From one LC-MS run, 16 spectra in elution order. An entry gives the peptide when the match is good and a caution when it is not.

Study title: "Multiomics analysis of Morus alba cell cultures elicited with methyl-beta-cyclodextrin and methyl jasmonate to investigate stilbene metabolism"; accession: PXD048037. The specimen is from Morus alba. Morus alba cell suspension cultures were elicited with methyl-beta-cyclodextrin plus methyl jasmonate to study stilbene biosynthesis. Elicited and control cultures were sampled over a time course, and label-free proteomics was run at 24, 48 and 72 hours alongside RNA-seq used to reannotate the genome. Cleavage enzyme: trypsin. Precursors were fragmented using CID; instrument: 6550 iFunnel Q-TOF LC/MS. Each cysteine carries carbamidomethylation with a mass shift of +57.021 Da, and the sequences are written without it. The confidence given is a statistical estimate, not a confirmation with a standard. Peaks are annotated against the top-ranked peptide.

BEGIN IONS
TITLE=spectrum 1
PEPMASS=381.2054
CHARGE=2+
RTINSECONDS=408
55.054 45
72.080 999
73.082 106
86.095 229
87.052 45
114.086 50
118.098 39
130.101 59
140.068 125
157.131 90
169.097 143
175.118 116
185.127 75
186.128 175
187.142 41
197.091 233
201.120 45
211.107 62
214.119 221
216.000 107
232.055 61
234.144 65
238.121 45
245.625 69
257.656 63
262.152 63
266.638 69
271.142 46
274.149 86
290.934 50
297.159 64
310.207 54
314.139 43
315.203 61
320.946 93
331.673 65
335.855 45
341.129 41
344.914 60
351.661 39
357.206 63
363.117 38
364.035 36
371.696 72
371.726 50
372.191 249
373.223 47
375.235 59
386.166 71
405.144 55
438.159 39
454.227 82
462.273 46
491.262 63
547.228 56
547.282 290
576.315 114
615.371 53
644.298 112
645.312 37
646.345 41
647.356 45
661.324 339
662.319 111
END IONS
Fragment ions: immonium V 72.080 | y6 661.324 | y5 547.282 | parent-NH3 2+ 372.191 | b2-NH3 197.091 | immonium L/I 86.095 | b2 214.119 | y1 175.118 | y6-NH3 644.298 | immonium V 13C 73.082 | y5 2+ 274.149 | parent-H2O 2+ 371.696 | b4 386.166 | y2 262.152 | y3 375.235 | b3 271.142
Top candidate: VNGDISR isolated at M+1 (confident, 98%)
Source protein: Peroxidase (L484_018475, W9SE23)

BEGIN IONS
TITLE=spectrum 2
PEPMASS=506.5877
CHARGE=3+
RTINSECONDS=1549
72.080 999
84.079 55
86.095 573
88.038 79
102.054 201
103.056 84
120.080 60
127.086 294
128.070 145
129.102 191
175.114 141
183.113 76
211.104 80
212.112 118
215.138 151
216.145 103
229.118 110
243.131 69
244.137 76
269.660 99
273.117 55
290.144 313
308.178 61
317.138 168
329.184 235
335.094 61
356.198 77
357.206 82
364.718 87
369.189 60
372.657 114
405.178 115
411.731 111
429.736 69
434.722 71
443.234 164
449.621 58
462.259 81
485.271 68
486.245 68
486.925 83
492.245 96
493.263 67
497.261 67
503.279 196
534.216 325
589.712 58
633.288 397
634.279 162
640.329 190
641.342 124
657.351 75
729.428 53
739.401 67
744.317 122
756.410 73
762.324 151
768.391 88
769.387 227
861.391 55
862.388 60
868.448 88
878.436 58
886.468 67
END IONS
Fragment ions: immonium V 72.080 | y5 633.288 | y4 534.216 | y2 290.144 | b5 2+ 329.184 | immonium E 102.054 | b5-NH3 640.329 | b7 2+ 443.234 | y6 762.324 | y6-H2O 744.317 | y3 405.178 | y6-H2O 2+ 372.657 | internal EV 229.118 | b7-NH3 868.448 | immonium D 88.038 | b5 657.351 | b7-NH3 2+ 434.722 | b6-NH3 739.401 | y7 13C 862.388 | y2-NH3 273.117 | y7 861.391 | immonium K-NH3 84.079
Top candidate: KEEVK[Carbamyl]VEVEDDR (fairly confident, 90%)

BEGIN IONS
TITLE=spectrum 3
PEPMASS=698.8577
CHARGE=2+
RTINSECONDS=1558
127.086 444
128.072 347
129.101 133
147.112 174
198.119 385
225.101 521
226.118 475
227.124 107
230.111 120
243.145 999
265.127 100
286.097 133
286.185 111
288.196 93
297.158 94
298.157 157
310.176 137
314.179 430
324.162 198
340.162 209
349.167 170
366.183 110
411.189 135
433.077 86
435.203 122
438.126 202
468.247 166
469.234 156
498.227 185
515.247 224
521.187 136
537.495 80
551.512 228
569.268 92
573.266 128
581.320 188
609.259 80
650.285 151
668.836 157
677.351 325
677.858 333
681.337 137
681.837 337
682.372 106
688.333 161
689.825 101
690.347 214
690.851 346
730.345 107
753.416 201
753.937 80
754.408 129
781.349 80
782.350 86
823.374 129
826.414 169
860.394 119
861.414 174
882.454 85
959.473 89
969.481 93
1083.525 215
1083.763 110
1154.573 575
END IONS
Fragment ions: b2 243.145 | y11 1154.573 | b2-NH3 226.118 | b3 314.179 | parent-NH3 2+ 13C 690.851 | y10 1083.525 | parent-NH3 2+ 690.347 | y7 753.416 | y5 581.320 | b5-NH3 498.227 | y1 147.112 | b7-H2O 2+ 349.167 | y4 468.247 | y2 310.176 | y1-H2O 129.101 | a3 286.185 | y6 682.372 | b3-NH3 297.158 | y9 969.481 | y11-NH3 2+ 569.268 | y8 882.454
Top candidate: AK[Carbamyl]ANSEATLGTYK (leaning, 75%); else [Carbamyl]-AKANSEATLGTYK (doubtful, 15%)
Localization is not certain.
Source protein: Fructose-bisphosphate aldolase (L484_013807, W9R450)

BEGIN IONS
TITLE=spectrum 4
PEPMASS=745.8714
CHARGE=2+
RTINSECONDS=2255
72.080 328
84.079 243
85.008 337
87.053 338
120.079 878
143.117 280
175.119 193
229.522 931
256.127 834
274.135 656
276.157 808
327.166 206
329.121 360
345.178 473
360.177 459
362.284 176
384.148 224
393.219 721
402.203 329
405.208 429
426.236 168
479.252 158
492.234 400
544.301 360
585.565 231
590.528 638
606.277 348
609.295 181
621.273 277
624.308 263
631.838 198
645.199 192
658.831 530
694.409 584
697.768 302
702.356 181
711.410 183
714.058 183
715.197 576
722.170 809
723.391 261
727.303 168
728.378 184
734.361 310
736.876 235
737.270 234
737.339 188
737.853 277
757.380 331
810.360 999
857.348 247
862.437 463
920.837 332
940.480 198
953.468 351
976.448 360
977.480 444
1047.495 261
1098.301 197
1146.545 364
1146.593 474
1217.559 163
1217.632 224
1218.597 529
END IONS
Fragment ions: b3-H2O 256.127 | y2 276.157 | b3 274.135 | y12 2+ 658.831 | b4 345.178 | y10 1146.545 | y8 976.448 | b8 757.380 | b5 402.203 | immonium V 72.080 | y6 734.361 | y5 621.273 | parent-H2O 2+ 736.876 | b4-H2O 327.166 | b10-NH3 940.480 | y11 2+ 609.295 | y13 2+ 702.356
Top candidate: SSVAGLNQISED[Methyl]EK (tentative, 55%); else SSVAGLNQISE[Methyl]DEK (doubtful, 35%); else none of these (doubtful, 10%)
Localization is not certain.
Source protein: UTP--glucose-1-phosphate uridylyltransferase (L484_007784, W9S3E1)

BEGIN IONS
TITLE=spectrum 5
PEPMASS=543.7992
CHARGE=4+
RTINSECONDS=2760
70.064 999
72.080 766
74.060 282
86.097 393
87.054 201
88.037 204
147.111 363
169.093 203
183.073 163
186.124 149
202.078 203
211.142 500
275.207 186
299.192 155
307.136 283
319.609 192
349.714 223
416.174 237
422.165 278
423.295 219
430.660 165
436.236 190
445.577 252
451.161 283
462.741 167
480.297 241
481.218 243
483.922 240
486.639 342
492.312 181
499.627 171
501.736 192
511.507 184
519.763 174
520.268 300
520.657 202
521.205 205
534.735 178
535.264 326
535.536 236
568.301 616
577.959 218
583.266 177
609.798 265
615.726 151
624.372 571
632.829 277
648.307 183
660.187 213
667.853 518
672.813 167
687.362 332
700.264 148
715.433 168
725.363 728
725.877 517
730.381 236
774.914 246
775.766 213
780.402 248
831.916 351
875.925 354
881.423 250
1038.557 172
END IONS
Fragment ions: none made
Top candidate: no peptide assigned

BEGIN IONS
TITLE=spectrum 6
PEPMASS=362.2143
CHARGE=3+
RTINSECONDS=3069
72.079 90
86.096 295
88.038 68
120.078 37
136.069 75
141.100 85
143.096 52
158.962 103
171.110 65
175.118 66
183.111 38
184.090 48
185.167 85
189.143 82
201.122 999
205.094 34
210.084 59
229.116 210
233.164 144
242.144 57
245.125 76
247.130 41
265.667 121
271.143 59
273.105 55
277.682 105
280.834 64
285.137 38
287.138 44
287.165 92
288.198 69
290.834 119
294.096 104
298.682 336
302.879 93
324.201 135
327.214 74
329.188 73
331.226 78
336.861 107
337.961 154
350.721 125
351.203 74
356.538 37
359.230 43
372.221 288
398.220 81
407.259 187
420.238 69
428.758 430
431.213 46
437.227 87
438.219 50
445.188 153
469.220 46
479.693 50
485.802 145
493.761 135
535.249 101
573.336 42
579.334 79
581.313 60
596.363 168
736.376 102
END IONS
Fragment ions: a2 201.122 | y6 2+ 428.758 | y4 2+ 298.682 | immonium L/I 86.096 | y5 2+ 372.221 | b2 229.116 | y4 596.363 | y4-NH3 579.334 | y2 288.198 | a1 88.038 | y1 175.118 | immonium F 120.078 | parent-NH3 3+ 356.538
Top candidate: DLIFHK[Carbamyl]IR (fairly confident, 90%)
Source protein: Activator of 90 kDa heat shock protein ATPase-1-like protein (L484_028032, W9SFX3)

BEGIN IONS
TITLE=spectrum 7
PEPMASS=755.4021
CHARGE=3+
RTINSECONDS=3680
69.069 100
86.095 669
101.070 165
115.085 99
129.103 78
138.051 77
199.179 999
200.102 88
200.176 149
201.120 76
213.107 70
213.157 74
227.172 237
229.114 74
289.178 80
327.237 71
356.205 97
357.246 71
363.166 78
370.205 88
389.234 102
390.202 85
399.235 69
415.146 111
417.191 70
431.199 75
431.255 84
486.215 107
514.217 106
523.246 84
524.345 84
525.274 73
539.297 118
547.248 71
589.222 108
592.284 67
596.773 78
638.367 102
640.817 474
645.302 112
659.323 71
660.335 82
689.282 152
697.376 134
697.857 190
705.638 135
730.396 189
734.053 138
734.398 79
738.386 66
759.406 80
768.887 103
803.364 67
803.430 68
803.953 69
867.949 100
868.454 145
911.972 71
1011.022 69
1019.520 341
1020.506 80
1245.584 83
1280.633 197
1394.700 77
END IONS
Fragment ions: a2 199.179 | immonium L/I 86.095 | y12 2+ 640.817 | y19 2+ 1019.520 | b2 227.172 | y12 1280.633 | y16 2+ 13C 868.454 | y13 2+ 697.376 | y5 539.297 | y6 638.367 | y16 2+ 867.949 | y7 2+ 370.205 | b13-NH3 1394.700 | internal TV 201.120 | internal IS[Formyl] 229.114 | internal VI 213.157 | b6 659.323 | internal IS[Formyl]TS 417.191 | y15 2+ 803.430 | y11 2+ 592.284
Top candidate: LIS[Formyl]TSEVILPNSENTVGGHLR (doubtful, 15%); else LISTS[Formyl]EVILPNSENTVGGHLR (doubtful, 15%); else LIST[Formyl]SEVILPNSENTVGGHLR (doubtful, 10%); else none of these (tentative, 60%)
Localization is not certain.

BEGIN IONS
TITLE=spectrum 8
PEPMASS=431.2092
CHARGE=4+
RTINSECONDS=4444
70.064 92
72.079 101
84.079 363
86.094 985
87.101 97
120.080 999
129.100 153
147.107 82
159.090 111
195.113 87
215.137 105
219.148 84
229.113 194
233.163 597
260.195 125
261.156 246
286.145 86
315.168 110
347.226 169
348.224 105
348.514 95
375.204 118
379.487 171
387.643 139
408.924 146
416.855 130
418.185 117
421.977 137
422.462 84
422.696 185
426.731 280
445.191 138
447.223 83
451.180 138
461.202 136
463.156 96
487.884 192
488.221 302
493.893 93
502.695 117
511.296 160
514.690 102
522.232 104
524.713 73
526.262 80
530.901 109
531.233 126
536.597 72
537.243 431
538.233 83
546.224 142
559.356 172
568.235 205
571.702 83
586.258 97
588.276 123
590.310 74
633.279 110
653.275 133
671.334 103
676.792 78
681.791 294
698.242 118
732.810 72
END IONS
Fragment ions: immonium F 120.080 | immonium L/I 86.094 | a2 233.163 | immonium K-NH3 84.079 | y13 2+ 681.791 | b2 261.156 | y10 2+ 568.235 | y3 347.226 | y1-H2O 129.100 | y8 2+ 451.180 | y12 2+ 653.275 | y2 260.195 | immonium V 72.079 | y5 590.310 | y9 2+ 524.713
Top candidate: LFVGGLSFGTDDQSLK plus a potassium ion in place of a proton (+37.956 Da), site not determined (fairly confident, 90%)
Source protein: Glycine-rich RNA-binding protein 2 (L484_002067, W9R7J8)

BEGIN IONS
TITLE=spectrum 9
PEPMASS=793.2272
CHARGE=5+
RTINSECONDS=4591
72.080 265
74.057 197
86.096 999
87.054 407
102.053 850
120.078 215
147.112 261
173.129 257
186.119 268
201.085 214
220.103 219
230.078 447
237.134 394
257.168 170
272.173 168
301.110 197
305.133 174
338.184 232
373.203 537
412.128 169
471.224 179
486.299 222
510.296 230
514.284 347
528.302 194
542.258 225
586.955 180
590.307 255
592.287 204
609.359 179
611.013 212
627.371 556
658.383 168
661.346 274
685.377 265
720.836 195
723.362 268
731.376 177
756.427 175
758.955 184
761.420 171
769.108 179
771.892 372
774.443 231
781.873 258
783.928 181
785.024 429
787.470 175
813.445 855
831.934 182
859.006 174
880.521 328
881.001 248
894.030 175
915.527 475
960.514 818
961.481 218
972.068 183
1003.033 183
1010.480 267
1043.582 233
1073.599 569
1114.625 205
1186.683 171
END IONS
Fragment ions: immonium L/I 86.096 | immonium E 102.053 | y3 373.203 | y16 2+ 915.527 | immonium N 87.054 | b2 237.134 | b14-H2O 2+ 771.892 | b18 2+ 1010.480 | immonium V 72.080 | y1 147.112 | b3 338.184 | y4 486.299 | y17 2+ 972.068 | b13 2+ 731.376
Top candidate: VHTVLISTQHDETVTNDEIAADLK[Carbamyl]EHVIKPVIPEK (doubtful, 25%); else VHTVLISTQHDETVTNDEIAADLKEHVIK[Carbamyl]PVIPEK (doubtful, 5%); else none of these (leaning, 70%)
Localization is not certain.

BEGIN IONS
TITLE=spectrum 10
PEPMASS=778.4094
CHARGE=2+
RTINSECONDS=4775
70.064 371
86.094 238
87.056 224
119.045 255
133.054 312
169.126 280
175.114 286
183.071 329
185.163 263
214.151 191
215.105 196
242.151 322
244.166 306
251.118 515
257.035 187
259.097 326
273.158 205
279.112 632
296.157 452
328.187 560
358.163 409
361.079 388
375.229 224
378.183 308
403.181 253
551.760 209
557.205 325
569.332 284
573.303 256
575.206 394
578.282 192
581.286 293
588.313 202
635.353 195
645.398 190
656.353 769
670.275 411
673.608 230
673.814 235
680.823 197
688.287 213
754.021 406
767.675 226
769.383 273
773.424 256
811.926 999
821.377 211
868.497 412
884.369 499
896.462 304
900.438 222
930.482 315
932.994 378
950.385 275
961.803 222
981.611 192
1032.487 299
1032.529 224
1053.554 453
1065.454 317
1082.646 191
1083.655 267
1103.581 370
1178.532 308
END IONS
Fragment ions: y6 656.353 | y8 868.497 | b6-H2O 670.275 | b5 575.206 | b3 361.079 | immonium P 70.064 | b5-H2O 557.205 | y2 244.166 | y5 569.332 | parent-H2O 2+ 769.383 | immonium L/I 86.094 | b8 900.438 | b6 688.287 | y9 981.611 | y10 1082.646
Top candidate: [Formyl]-DCGLTIVLSPEVPK (fairly confident, 85%); else none of these (doubtful, 15%)

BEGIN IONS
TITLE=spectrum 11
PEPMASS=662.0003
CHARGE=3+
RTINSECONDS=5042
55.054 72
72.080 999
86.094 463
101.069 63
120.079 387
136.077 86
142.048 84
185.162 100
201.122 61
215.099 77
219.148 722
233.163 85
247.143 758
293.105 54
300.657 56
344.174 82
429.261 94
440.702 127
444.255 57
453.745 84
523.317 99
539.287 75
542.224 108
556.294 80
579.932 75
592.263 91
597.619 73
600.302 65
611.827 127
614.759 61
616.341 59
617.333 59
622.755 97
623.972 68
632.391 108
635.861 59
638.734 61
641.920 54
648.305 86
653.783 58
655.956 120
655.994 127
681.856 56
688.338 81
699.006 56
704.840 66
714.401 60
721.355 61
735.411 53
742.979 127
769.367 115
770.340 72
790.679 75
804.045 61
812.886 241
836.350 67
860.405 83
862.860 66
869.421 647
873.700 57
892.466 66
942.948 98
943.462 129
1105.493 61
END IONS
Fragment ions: immonium V 72.080 | b2 247.143 | a2 219.148 | y15 2+ 869.421 | immonium L/I 86.094 | immonium F 120.079 | y14 2+ 812.886 | parent-H2O 3+ 655.994 | y13 2+ 769.367 | y9 2+ 542.224 | y16 2+ 942.948 | y11 2+ 648.305 | y15-H2O 2+ 860.405 | y6 2+ 344.174 | y12 2+ 704.840 | y5 600.302 | immonium Q 101.069 | internal IS 201.122 | y5 2+ 300.657
Top candidate: VFISELLVDQMSPEAQR and a sodium ion in place of a proton (+21.982 Da), position not fixed by the fragments (fairly confident, 90%)
Source protein: 2-oxoadipate dioxygenase/decarboxylase (L484_021088, W9R1L8)

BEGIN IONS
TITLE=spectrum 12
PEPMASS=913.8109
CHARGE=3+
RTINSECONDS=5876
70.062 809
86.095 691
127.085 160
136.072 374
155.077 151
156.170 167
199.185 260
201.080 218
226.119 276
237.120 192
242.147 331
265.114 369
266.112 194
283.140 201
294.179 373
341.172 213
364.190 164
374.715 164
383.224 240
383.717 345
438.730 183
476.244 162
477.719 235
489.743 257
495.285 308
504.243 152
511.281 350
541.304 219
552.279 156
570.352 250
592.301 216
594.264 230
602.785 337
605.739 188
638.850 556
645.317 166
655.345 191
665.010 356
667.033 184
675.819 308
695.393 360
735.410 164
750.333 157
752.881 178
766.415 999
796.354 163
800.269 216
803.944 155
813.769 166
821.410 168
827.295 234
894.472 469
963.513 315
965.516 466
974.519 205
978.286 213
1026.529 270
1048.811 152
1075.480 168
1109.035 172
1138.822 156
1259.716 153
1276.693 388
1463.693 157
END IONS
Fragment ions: y8 766.415 | immonium P 70.062 | immonium L/I 86.095 | y13 2+ 638.850 | y9 894.472 | y10 965.516 | y13 1276.693 | b2 265.114 | y14 2+ 695.393 | internal PTLAQ 511.281 | y8 2+ 383.717 | internal PGA 226.119 | internal PTLA 383.224 | y5 541.304 | internal QPG 283.140 | a2 237.120 | y9-H2O 2+ 438.730 | b3 364.190 | b13 1463.693
Top candidate: TYVSSNLFAGYFLPTLAQPGATAPPR (fairly confident, 90%)
Source protein: NmrA-like domain-containing protein (L484_018564, W9QRT5)

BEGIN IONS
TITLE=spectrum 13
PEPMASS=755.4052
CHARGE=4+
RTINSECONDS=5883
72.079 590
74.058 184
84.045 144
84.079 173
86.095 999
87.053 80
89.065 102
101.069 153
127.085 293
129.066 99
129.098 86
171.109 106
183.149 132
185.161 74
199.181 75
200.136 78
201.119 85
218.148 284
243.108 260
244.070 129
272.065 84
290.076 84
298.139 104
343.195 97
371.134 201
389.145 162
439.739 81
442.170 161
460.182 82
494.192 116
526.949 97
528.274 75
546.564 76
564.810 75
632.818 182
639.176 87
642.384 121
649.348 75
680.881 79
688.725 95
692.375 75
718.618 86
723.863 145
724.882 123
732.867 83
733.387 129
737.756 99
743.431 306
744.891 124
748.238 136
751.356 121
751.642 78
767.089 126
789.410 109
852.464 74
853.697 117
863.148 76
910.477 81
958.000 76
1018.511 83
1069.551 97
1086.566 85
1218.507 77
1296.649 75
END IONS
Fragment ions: immonium L/I 86.095 | immonium V 72.079 | y7 743.431 | y2 218.148 | internal QN 243.108 | b3-H2O 371.134 | b12 2+ 632.818 | immonium K-NH3 84.079 | b3 389.145 | b4-H2O 442.170 | immonium Q 101.069 | b14-H2O 2+ 723.863 | immonium E-H2O 84.045 | y6 642.384 | b15 2+ 789.410 | internal GA 129.066 | y10-NH3 1069.551 | internal TLQ 343.195 | y2-NH3 201.119 | y10 1086.566 | b2 290.076 | b2-H2O 272.065 | b14 2+ 732.867 | b4 460.182 | b17 2+ 910.477 | immonium N 87.053 | y2-H2O 200.136 | b18-H2O 2+ 958.000 | y12-NH3 1296.649
Top candidate: ECVALLLEHGAAVTLQNLDGK[Carbamyl]TPIDVAK (tentative, 40%); else none of these (tentative, 60%)

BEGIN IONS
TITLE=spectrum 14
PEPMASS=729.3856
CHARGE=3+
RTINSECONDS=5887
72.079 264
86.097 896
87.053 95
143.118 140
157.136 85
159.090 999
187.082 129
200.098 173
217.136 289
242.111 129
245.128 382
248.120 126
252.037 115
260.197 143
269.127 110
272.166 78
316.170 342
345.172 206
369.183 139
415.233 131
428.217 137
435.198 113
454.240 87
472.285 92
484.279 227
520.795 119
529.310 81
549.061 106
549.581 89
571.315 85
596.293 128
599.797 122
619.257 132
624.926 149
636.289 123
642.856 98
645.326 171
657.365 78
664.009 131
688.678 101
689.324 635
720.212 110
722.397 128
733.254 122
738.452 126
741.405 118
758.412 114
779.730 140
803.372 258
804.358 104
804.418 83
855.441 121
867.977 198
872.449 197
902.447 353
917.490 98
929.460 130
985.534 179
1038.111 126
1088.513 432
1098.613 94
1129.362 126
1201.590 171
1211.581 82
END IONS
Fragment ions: immonium W 159.090 | immonium L/I 86.097 | y6 689.324 | y9 1088.513 | b2 245.128 | y8 902.447 | b3 316.170 | a2 217.136 | immonium V 72.079 | y7 803.372 | y6 2+ 345.172 | b8 872.449 | b9 985.534 | y10 1201.590 | y2 260.197 | b4 415.233 | b8-NH3 855.441 | b7 758.412 | immonium N 87.053 | b10 1098.613 | b6 657.365
Top candidate: MLAVLETNILWVNPN[Deamidated]CGLK (fairly confident, 95%)
Source protein: 5-methyltetrahydropteroyltriglutamate--homocysteine S-methyltransferase (L484_003436, W9RLB1)

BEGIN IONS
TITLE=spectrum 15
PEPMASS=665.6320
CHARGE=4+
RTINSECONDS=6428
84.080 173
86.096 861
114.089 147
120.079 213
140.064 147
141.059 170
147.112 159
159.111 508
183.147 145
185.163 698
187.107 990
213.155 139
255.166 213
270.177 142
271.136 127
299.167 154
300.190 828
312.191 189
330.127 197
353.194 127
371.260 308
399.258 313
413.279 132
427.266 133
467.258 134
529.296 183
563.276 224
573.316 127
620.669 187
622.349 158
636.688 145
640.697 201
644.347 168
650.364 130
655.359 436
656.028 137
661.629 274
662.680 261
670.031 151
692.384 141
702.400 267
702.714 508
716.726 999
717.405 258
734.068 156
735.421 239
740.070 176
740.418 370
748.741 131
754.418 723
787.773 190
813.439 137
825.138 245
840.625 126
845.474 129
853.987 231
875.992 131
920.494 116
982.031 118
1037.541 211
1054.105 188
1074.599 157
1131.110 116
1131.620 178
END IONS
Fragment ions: none made
Top candidate: unknown

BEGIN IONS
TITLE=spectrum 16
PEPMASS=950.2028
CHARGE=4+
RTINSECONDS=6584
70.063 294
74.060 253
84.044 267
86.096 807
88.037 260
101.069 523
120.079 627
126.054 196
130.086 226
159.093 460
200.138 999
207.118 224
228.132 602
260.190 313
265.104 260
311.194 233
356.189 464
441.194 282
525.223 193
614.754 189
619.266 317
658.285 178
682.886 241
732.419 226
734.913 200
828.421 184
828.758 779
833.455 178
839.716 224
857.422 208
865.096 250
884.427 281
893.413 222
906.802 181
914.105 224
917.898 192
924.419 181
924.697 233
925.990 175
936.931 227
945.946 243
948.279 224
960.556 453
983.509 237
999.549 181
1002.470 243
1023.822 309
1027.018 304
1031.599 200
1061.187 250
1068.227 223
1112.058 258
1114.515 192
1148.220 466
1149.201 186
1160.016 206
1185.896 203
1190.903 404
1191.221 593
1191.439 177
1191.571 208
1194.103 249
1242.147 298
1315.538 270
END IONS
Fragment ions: a2 200.138 | immonium L/I 86.096 | immonium F 120.079 | b2 228.132 | y31 3+ 1148.220 | b3 356.189 | immonium W 159.093 | y10 960.556 | y32 3+ 1190.903 | y19 2+ 1027.018 | y23 2+ 1242.147 | immonium P 70.063 | b11 1315.538 | immonium E-H2O 84.044 | y21 2+ 1112.058 | y1 2+ 74.060 | y29 3+ 1061.187 | parent-NH3 4+ 945.946 | y13 2+ 682.886 | y18 2+ 983.509 | y1-NH3 130.086 | y14 2+ 732.419 | y24 3+ 857.422 | y11 1031.599 | y30 3+ 1114.515 | y23 3+ 828.421 | y17 2+ 925.990
Top candidate: NIQTCLEEAFSPYGISDWNSVFWAPHPGGAAIIK plus a sodium ion in place of a proton (+21.982 Da), site not determined (tentative, 40%); else none of these (tentative, 60%)